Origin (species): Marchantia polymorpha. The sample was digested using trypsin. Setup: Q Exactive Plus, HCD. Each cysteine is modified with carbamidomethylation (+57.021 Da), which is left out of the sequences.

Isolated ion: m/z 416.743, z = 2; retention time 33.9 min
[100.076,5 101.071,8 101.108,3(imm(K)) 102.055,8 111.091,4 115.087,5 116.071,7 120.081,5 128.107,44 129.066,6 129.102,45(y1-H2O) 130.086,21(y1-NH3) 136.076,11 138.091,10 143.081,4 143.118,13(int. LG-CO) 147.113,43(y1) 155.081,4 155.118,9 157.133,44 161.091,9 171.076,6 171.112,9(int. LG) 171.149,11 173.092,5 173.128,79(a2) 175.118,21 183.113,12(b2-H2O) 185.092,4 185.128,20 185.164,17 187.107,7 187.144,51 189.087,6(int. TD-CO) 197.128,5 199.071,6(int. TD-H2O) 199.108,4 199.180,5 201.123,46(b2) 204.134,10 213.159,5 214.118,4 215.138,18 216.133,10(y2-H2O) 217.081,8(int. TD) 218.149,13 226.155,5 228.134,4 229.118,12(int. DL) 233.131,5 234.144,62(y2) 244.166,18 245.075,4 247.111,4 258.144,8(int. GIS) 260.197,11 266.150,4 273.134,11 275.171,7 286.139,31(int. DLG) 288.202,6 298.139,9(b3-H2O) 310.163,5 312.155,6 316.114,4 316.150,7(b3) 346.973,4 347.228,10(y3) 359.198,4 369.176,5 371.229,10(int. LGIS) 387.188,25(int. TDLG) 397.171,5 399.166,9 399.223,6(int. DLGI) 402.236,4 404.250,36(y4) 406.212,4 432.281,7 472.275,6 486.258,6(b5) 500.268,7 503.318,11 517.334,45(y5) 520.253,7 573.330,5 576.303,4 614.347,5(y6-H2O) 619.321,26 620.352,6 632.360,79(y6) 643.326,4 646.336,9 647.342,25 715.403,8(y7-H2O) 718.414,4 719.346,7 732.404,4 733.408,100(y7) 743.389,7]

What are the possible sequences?
VTDLGISK
Probability correct: 0.99

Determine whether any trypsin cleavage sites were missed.
Zero.

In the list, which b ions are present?
b2, b3 and b5.